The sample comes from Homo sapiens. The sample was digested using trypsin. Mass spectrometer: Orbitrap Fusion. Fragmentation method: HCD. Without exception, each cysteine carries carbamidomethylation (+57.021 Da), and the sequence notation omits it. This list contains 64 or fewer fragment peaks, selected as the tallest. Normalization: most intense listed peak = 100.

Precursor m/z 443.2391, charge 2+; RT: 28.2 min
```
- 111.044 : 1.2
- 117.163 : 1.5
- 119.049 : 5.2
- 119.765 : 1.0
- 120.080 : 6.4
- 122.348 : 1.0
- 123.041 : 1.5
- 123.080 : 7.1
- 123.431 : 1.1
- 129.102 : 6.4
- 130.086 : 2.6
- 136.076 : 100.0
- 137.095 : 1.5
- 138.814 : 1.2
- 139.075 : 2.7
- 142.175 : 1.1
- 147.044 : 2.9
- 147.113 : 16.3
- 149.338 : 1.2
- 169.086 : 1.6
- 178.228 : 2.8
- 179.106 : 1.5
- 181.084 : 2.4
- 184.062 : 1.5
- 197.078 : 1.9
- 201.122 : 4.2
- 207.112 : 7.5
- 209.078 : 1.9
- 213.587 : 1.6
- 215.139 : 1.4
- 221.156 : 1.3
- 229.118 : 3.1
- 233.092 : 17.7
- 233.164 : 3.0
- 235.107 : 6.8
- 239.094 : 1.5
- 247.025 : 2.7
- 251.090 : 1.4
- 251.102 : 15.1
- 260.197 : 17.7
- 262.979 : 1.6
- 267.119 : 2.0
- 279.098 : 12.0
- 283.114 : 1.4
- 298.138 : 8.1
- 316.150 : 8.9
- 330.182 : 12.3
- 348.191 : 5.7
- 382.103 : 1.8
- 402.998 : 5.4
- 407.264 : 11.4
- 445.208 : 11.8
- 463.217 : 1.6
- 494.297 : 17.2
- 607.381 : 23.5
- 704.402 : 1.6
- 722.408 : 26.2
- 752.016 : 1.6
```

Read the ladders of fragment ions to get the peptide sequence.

The precursor sits at m/z 443.2391 with charge 2+, so the neutral mass is 884.464 Da.

y ions in order from the C-terminus, measured from water plus a proton (19.018):
y1 147.113: +128.095 = K
y2 260.197: +113.084 = L/I
y3 407.264: +147.067 = F
y4 494.297: +87.033 = S
y5 607.381: +113.084 = L/I
y6 722.408: +115.027 = D
Whole peptide (MH+) minus the last y ion: 163.06 = Y

Spectrum assigned to YDLSFLK (calc. 884.464 Da). Caveat: nothing in these steps tells L from I.

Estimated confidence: very strong
Peak assignments: 120.080 immonium F, 129.102 y1-H2O, 130.086 y1-NH3, 136.076 immonium Y, 147.113 y1, 201.122 internal LS, 207.112 internal SF-CO, 229.118 internal DL, 235.107 internal SF, 251.102 a2, 260.197 y2, 279.098 b2, 298.138 internal DLS-H2O, 316.150 internal DLS, 330.182 internal LSF-H2O, 348.191 internal LSF, 407.264 y3, 463.217 internal DLSF, 494.297 y4, 607.381 y5, 704.402 y6-H2O, 722.408 y6